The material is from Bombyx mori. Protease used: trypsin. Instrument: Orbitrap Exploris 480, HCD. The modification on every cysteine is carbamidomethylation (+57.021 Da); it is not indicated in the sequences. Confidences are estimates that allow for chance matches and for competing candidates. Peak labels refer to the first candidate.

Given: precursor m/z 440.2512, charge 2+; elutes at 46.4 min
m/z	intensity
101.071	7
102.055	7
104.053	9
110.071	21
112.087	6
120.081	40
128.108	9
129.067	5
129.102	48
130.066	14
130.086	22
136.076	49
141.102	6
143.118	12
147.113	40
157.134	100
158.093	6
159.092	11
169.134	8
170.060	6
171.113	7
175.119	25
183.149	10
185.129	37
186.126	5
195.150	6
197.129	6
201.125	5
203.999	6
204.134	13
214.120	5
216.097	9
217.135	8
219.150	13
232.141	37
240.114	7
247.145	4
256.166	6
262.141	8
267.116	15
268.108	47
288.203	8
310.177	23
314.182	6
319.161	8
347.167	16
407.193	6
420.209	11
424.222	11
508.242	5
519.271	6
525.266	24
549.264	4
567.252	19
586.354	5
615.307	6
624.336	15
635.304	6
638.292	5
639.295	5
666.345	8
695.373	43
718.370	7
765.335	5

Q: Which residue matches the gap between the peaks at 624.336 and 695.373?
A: The peaks are 71.037 apart, matching alanine (A) with residue mass 71.037.

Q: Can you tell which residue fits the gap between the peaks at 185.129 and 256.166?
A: Difference 71.037, in line with alanine (A) (residue mass 71.037).

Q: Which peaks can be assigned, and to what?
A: y1-H2O = 129.102, y1-NH3 = 130.086, imm. Y = 136.076, y1 = 147.113, a2 = 157.134, b2 = 185.129, b3 = 256.166, y2 = 310.177, y3-NH3 = 407.193, y3 = 424.222, y4-NH3 = 508.242, y4 = 525.266, y5 = 624.336, y6 = 695.373

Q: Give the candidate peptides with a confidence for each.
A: ALAVTNYK (high, 99%)

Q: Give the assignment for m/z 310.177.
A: Identity of m/z 310.177: y2 - the last 2 residues (YK), charge 1+.

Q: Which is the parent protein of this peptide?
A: UBX domain-containing protein 1 (A0A8R2AV76), residues 20 to 27.

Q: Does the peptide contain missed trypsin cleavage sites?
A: Missed cleavages: none.